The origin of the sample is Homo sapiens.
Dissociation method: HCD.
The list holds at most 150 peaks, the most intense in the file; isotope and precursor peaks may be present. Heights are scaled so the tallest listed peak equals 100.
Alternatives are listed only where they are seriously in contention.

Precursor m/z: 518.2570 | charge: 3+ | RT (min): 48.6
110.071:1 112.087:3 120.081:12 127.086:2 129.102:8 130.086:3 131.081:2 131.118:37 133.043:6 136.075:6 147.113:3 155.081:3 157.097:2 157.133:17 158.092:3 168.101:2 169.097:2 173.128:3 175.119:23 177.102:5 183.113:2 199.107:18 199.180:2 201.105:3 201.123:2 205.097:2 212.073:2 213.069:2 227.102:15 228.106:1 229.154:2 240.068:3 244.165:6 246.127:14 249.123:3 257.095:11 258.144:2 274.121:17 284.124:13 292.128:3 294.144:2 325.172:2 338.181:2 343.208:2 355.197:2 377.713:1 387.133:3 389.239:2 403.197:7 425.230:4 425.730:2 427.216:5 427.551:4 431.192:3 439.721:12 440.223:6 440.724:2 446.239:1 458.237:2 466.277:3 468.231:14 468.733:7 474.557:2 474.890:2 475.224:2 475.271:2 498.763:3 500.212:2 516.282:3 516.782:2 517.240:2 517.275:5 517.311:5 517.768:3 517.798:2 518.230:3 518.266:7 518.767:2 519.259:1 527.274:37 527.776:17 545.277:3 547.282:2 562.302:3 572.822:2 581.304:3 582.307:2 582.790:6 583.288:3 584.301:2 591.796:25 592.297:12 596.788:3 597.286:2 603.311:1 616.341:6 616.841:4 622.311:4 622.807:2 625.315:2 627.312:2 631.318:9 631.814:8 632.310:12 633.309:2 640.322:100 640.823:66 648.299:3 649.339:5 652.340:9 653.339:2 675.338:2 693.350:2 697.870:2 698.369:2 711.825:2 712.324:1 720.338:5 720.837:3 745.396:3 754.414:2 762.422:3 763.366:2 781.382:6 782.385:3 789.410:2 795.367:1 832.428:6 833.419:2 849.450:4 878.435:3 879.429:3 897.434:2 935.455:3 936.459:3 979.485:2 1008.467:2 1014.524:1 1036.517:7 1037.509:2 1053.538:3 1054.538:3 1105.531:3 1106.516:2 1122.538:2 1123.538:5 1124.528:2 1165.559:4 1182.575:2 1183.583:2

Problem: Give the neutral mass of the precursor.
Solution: In daltons, 1551.749, from (m/z − 1.00728) × 3.

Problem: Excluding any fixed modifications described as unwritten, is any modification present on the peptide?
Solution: Yes. What should be reported: carbamidomethylation on C2.

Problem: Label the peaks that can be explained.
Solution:
mz,ion
175.119,y1
475.271,y4
562.302,y5
649.339,y6
325.172,y6 2+
762.422,y7
849.450,y8
425.230,y8 2+
498.763,y9 2+
1053.538,y10
527.274,y10 2+
1182.575,y11
591.796,y11 2+
640.322,y12 2+
427.216,y12 3+
720.338,y13 2+
274.121,b2
500.212,b4
158.092,y1-NH3
545.277,y5-NH3
631.318,y6-H2O
632.310,y6-NH3
745.396,y7-NH3
832.428,y8-NH3
979.485,y9-NH3
1036.517,y10-NH3
1165.559,y11-NH3
582.790,y11-H2O 2+
711.825,y13-NH3 2+
246.127,a2
173.128,internal SL-CO
177.102,internal GF-CO
183.113,internal SL-H2O
199.107,internal PE-CO
201.123,internal SL
205.097,internal GF
227.102,internal PE
284.124,internal PEG
292.128,internal GFS
387.133,internal C[Carbamidomethyl]PE
431.192,internal PEGF
112.087,R-NH3 immonium
120.081,F immonium
133.043,C(cam) immonium
228.106,internal PE isotope
425.730,y8 2+ isotope
427.551,y12 3+ isotope
527.776,y10 2+ isotope
583.288,y11-H2O 2+ isotope
592.297,y11 2+ isotope
633.309,y6-NH3 isotope
640.823,y12 2+ isotope
712.324,y13-NH3 2+ isotope
720.837,y13 2+ isotope
1054.538,y10 isotope
1183.583,y11 isotope

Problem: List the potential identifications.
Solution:
#1 LC[Carbamidomethyl]PEGFSLSSSGRR [99%]